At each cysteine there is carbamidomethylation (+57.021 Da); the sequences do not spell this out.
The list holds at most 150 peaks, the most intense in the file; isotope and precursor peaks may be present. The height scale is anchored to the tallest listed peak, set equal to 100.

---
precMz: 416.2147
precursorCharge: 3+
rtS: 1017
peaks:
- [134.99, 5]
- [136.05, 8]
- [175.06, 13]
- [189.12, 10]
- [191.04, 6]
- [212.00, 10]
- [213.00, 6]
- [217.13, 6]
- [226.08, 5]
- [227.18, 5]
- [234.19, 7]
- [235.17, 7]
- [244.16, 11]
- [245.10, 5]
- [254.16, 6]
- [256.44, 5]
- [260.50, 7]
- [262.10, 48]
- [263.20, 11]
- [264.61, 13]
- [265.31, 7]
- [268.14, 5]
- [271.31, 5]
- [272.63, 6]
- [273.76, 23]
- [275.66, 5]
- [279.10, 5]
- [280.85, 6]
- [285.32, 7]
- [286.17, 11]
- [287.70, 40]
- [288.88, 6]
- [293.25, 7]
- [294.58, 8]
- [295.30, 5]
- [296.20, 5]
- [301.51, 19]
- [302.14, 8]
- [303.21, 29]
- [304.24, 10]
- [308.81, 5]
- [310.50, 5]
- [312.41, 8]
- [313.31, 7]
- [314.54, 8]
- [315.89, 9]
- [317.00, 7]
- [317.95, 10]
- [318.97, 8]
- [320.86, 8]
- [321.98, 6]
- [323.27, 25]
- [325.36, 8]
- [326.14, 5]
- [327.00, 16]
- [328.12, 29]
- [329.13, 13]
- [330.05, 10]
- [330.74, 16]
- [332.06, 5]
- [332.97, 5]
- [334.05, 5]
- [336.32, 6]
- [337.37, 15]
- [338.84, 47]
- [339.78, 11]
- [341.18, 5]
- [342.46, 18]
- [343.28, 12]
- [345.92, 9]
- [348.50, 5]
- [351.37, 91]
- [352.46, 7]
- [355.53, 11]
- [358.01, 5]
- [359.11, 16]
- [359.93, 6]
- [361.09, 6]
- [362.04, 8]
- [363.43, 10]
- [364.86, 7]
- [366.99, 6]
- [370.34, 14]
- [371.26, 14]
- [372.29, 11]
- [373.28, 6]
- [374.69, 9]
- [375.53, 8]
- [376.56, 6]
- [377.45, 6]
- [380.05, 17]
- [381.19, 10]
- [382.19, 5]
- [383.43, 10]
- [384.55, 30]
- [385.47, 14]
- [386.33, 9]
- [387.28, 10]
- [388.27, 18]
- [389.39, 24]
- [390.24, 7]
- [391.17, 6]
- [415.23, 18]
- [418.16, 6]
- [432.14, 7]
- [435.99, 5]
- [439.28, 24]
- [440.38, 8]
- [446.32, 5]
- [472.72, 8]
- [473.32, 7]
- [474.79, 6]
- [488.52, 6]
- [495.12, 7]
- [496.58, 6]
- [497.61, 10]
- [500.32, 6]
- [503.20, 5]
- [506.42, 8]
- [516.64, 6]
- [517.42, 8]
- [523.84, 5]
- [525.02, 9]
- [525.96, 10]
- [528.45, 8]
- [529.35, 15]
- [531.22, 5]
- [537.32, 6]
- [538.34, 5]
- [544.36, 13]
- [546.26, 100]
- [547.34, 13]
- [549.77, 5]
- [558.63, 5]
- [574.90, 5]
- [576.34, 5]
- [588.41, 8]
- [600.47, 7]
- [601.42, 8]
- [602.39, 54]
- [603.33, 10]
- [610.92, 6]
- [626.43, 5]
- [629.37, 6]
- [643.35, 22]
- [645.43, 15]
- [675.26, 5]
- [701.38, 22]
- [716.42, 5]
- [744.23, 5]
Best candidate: RPNAYVQDQR
Certainty: secure, 99%
Modifications: none; Error: +0.7 ppm; Explained intensity: 25%; Bonds covered: 6 of 9; Measured neutral mass: 1245.622 Da; Residues whose order the peaks leave open: R1-P2, N3-A4, Q7-D8
Peaks accounted for:
y1: 175.06
y2: 303.21
y4: 546.26
y5: 645.43
y5^2: 323.27
b2: 254.16
b4: 439.28
b5: 602.39
b6: 701.38
b6^2: 351.37
y2-NH3: 286.17
immonium Y: 136.05
y4 M+1: 547.34
b5 M+1: 603.33

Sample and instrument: Sample organism: Trypanosoma cruzi Dm28c. Recorded for this sample: strain: Dm28c; treatment: pull-down bait TceIF4AIII. Protease for the digest: trypsin. MS used: LTQ Orbitrap XL ETD. Low-resolution MS/MS; allow 0.5 m/z on fragment masses.